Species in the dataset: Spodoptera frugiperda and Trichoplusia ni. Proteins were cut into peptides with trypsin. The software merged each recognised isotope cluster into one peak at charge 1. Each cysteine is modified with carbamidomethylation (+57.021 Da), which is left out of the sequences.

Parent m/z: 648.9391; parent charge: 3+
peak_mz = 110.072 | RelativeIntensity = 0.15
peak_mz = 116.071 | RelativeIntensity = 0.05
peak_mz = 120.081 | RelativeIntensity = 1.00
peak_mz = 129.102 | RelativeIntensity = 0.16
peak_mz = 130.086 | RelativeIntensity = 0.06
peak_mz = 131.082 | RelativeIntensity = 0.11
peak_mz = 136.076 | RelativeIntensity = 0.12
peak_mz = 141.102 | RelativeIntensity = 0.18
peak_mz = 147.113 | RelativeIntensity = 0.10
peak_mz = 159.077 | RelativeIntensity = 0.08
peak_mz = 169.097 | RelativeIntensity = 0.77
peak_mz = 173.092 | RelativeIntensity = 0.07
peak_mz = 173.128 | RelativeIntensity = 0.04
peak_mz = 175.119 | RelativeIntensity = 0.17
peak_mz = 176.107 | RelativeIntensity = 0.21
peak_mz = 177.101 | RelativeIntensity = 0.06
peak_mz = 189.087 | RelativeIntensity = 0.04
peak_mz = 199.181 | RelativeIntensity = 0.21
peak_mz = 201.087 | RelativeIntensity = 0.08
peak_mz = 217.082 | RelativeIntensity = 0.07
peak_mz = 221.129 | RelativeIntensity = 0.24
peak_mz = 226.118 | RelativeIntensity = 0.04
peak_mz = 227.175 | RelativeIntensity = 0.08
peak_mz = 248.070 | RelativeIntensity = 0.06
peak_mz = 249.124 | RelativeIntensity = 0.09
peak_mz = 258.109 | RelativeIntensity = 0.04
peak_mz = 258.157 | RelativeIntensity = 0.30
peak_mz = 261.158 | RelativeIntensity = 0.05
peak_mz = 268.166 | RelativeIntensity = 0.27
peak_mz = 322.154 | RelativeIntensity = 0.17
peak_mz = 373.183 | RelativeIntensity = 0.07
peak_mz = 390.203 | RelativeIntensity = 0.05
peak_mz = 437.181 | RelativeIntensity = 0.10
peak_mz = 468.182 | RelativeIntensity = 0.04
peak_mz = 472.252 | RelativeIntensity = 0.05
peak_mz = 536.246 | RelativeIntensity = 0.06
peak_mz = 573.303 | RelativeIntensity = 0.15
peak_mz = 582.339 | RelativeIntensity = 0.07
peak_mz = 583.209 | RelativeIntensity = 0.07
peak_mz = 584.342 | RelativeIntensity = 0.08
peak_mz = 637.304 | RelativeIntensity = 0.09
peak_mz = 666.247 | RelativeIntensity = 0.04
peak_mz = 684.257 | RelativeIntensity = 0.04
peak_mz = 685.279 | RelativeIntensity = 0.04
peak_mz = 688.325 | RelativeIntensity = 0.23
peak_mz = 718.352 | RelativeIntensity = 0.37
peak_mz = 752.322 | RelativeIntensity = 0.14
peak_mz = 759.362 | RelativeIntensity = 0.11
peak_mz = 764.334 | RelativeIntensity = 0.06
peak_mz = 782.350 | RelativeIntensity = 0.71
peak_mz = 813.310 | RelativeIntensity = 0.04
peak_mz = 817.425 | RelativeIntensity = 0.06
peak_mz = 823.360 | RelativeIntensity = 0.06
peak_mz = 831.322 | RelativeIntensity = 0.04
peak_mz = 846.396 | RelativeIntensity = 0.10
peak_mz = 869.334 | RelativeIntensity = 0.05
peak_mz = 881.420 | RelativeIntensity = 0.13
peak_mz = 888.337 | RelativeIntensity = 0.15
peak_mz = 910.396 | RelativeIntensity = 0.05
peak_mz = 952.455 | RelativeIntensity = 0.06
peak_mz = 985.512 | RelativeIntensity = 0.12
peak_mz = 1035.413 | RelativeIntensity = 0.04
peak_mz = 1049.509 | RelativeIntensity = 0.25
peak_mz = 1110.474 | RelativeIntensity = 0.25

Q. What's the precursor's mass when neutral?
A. By the relation M = (m/z − 1.00728) × 3, M is 1943.795 Da.

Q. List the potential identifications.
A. TDNHDTFGFSADTVDM[Oxidation]R, confident

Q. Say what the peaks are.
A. 175.119 y1 | 322.154 y2 | 437.181 y3 | 536.246 y4 | 752.322 y6 | 823.360 y7 | 910.396 y8 | 217.082 b2 | 468.182 b4 | 583.209 b5 | 684.257 b6 | 831.322 b7 | 888.337 b8 | 1035.413 b9 | 258.157 y2-CH4SO | 373.183 y3-CH4SO | 472.252 y4-CH4SO | 688.325 y6-CH4SO | 759.362 y7-CH4SO | 846.396 y8-CH4SO | 666.247 b6-H2O | 813.310 b7-H2O | 189.087 a2 | 110.072 imm H | 120.081 imm F

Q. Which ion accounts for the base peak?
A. The peak at m/z 120.081 is imm F: the immonium ion of phenylalanine.